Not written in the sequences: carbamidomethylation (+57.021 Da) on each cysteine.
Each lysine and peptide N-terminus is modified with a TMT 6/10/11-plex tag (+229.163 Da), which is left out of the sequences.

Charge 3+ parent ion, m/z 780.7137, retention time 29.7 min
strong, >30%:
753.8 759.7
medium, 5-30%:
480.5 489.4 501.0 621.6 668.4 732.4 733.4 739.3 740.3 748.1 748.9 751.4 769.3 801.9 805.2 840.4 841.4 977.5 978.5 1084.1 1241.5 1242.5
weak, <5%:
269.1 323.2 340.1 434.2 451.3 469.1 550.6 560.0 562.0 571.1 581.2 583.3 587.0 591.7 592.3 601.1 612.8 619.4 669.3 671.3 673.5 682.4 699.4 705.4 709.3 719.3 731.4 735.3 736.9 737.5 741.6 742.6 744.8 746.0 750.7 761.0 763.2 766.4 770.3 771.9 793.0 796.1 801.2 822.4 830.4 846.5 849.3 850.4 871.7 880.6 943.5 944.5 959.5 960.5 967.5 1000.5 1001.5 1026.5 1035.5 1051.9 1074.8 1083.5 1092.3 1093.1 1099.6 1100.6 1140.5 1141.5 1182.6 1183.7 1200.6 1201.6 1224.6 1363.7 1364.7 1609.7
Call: NM(ox)QLPNGVTYHTGTYQDR
ID confidence: confident, 99%
Mods: oxidation on M2
Formula: C97[13C]4H155N28[15N]O33S
Calculated monoisotopic mass: 2339.1167 Da
Error: +1.1 ppm
Backbone bonds with an ion: 10 of 17
Organism: Homo sapiens
Neutral mass: 2339.119 Da
Residues whose order the peaks leave open: N1-Q3, P5-N6, T14-R18
Identified fragments:
ion	m/z
y5	682.4
y6	739.3
y7	840.4
y8	977.5
y8++	489.4
y9	1140.5
y10	1241.5
y12++	699.4
b3	619.4
b4	732.4
b7	1000.5
b7++	501.0
b8	1099.6
b9	1200.6
b10	1363.7
y8-H2O	959.5
b4 isotope	733.4
y6 isotope	740.3
y7 isotope	841.4
y8 isotope	978.5
b7 isotope	1001.5
b9 isotope	1201.6

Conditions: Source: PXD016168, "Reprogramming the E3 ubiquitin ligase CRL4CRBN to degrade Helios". The material is from Homo sapiens. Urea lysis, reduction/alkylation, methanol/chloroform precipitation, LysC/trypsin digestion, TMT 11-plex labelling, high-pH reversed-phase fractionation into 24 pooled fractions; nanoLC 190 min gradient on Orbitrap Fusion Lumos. Sample details: run type: fraction series; strain: Jurkat; material: cells; health: T-cell acute lymphoblastic leukemia cell line; time: 4 hours; tmt channels: vehicle (DMSO) x3, ALV1 1 µM, ALV2 1 µM; fraction: 3. The digest was prepared with trypsin. Precursors were fragmented using CID; instrument: Orbitrap Fusion Lumos. MS2 resolution: low (0.5 m/z tolerance).